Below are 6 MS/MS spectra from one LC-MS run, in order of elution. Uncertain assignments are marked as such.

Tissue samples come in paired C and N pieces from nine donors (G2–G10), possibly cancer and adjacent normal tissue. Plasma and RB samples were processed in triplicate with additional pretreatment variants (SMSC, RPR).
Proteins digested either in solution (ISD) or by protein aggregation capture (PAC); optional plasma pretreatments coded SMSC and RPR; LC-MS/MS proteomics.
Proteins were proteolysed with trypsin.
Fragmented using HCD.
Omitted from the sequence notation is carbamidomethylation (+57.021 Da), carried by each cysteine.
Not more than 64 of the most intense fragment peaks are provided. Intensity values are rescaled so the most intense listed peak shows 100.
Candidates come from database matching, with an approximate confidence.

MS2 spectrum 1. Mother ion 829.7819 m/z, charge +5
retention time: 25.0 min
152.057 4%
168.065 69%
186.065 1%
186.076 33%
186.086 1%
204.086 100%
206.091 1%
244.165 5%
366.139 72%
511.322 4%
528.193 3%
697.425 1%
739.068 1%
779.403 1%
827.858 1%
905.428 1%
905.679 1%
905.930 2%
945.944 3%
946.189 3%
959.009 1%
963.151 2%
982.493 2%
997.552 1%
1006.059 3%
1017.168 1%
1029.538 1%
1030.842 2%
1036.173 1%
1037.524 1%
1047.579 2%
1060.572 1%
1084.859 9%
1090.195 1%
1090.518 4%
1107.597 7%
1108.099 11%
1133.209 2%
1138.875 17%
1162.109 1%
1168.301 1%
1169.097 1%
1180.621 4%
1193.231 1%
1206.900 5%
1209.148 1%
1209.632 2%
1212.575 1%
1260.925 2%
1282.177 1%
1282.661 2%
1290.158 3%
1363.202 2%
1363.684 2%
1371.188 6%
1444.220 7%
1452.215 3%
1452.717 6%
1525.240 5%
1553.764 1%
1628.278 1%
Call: KLHINHNN(HexNAc5Hex6Fuc1)LTESVGPLPK, probability 90%
Chemical formula: C171H282N32O85
Peak annotations: 204.086 (HexNAc oxonium); 366.139 (HexHexNAc oxonium); 168.065 (HexNAc-2H2O oxonium); 186.076 (HexNAc-H2O oxonium); 1108.099 (Y1++ iso1); 1107.597 (Y1++); 1452.717 (Y5++ iso1); 1371.188 (Y4++); 244.165 (y2+); 1180.621 (Y1+Fuc++); 511.322 (y5+); 1290.158 (Y3++); 1006.059 (Y0++); 528.193 (Hex2HexNAc oxonium); 1452.215 (Y5++); 1209.148 (Y2++); 779.403 (b14++); 1282.177 (Y2+Fuc++); 697.425 (y7+)

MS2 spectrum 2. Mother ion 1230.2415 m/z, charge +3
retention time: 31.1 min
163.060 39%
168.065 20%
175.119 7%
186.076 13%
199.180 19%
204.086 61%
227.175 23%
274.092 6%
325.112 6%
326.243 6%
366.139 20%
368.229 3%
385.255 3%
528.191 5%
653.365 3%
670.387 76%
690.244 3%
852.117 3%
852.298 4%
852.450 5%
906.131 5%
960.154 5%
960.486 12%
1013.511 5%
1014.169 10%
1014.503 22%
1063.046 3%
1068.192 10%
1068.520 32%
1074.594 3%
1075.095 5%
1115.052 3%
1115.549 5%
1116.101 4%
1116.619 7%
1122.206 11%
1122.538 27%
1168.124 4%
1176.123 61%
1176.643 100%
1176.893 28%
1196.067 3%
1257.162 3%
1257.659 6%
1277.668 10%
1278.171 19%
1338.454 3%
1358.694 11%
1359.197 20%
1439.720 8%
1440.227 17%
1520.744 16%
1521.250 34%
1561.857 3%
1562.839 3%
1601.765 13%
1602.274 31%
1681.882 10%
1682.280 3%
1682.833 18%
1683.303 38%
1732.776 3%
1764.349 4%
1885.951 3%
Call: IIVPLNNRENISDPTSPLR carrying about 1541 Da of N-glycan of unsettled composition, probability 90%
Peak annotations: 670.387 (y6+); 204.086 (HexNAc oxonium); 1176.123 (Y1++); 1521.250 (Y5++ iso1); 227.175 (b2+); 1014.503 (Y5+++ iso1); 168.065 (HexNAc-2H2O oxonium); 1359.197 (Y3++ iso1); 366.139 (HexHexNAc oxonium); 1278.171 (Y2++ iso1); 199.180 (a2+); 1440.227 (Y4++ iso1); 1520.744 (Y5++); 186.076 (HexNAc-H2O oxonium); 960.486 (Y4+++ iso1); 1358.694 (Y3++); 1277.668 (Y2++); 1014.169 (Y5+++); 1439.720 (Y4++); 175.119 (y1+); 326.243 (b3+); 960.154 (Y4+++); 852.450 (Y2+++ iso1); 1075.095 (Y0++ iso1); 528.191 (Hex2HexNAc oxonium); 906.131 (Y3+++); 385.255 (y3+); 368.229 (y3-NH3+); 1074.594 (Y0++); 852.117 (Y2+++); 653.365 (y6-NH3+)

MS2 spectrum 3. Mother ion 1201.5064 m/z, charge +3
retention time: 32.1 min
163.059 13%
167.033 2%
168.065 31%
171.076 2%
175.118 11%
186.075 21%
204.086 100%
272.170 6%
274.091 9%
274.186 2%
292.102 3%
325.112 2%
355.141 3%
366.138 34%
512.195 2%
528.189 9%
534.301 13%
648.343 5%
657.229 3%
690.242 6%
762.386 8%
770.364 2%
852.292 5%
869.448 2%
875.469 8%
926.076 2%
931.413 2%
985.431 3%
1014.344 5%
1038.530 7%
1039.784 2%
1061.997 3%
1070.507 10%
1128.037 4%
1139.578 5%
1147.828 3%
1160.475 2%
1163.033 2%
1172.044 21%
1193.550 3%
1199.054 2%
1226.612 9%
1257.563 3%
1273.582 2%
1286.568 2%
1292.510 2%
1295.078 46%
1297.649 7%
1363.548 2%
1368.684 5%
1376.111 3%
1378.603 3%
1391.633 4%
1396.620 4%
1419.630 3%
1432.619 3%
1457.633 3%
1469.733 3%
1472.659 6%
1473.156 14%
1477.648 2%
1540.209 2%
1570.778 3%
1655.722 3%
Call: MDPPCTNTTAASTYLNNPYVR plus an N-glycan near 1216 Da; its composition is open, probability 90%
Peak annotations: 204.086 (HexNAc oxonium); 1295.078 (Y1++); 366.138 (HexHexNAc oxonium); 168.065 (HexNAc-2H2O oxonium); 186.075 (HexNAc-H2O oxonium); 534.301 (y4+); 175.118 (y1+); 1070.507 (y19++); 1226.612 (y10+); 528.189 (Hex2HexNAc oxonium); 875.469 (y7+); 762.386 (y6+); 1297.649 (y11+); 1038.530 (y8+); 1368.684 (y12+); 648.343 (y5+); 1139.578 (y9+); 1396.620 (Y2++); 1469.733 (y13+); 1570.778 (y14+); 355.141 (internal PPC); 985.431 (Y3+++); 1061.997 (y19-NH3++); 1477.648 (Y3++); 931.413 (Y2+++); 274.186 (y2+); 1160.475 (b11+)

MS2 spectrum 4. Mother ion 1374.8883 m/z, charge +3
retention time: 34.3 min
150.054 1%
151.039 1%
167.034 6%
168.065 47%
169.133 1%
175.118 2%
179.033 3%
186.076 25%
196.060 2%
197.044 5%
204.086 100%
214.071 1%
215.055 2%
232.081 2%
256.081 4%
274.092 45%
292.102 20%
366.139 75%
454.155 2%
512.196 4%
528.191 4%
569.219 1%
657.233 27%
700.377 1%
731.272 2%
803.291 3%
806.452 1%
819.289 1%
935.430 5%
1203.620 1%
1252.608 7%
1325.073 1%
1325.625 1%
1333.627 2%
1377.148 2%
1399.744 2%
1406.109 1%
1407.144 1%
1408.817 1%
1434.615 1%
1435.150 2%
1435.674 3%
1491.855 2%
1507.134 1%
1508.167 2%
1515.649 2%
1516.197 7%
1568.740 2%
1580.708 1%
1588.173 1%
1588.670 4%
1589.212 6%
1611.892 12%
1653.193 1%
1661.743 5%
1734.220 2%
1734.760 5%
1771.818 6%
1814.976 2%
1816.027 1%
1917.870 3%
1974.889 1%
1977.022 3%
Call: unassigned

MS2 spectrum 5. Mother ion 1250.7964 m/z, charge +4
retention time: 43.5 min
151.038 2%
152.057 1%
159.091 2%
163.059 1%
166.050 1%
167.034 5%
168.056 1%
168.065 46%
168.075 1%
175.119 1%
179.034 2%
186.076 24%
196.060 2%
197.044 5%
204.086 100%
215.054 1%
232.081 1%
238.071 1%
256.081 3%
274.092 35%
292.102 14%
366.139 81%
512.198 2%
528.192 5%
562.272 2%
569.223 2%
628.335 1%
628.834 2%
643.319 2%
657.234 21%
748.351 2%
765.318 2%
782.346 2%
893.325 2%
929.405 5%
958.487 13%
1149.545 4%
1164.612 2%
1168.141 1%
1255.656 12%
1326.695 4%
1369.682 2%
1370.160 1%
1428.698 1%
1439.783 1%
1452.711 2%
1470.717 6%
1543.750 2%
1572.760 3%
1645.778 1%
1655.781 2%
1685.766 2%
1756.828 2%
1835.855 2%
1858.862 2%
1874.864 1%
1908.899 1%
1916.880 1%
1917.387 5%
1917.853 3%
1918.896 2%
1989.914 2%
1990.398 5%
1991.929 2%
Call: NPNNDQVFPN(HexNAc5Hex5Fuc1NeuAc1)GTLAPSIPIWGGSWR, probability 90%
Chemical formula: C211H323N41O98
Peak annotations: 204.086 (HexNAc oxonium); 366.139 (HexHexNAc oxonium); 168.065 (HexNAc-2H2O oxonium); 274.092 (NeuAc-H2O oxonium); 186.076 (HexNAc-H2O oxonium); 657.234 (HexHexNAcNeuAc oxonium); 292.102 (NeuAc oxonium); 958.487 (y8+); 1255.656 (y11+); 1470.717 (Y1++); 929.405 (b8+); 528.192 (Hex2HexNAc oxonium); 1326.695 (y12+); 562.272 (y5+); 1543.750 (Y1+Fuc++); 159.091 (W immonium); 748.351 (y6+); 512.198 (HexHexNAcFuc oxonium); 782.346 (b7+); 765.318 (b7-NH3+); 175.119 (y1+); 628.335 (y11++); 1439.783 (y13+)

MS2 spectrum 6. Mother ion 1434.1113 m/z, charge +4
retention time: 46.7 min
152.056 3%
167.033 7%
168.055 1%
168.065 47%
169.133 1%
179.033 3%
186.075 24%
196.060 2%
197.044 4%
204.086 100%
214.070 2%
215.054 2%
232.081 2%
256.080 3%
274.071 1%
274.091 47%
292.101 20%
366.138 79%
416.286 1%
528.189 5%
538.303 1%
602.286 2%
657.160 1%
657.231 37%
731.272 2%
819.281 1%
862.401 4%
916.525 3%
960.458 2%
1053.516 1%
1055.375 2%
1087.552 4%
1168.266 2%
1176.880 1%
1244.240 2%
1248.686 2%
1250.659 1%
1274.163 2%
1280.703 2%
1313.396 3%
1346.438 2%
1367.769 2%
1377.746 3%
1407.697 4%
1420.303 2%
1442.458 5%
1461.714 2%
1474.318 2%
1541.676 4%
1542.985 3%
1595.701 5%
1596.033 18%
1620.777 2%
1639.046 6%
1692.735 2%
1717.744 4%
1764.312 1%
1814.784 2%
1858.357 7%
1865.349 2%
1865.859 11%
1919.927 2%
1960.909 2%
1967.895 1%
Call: no confident match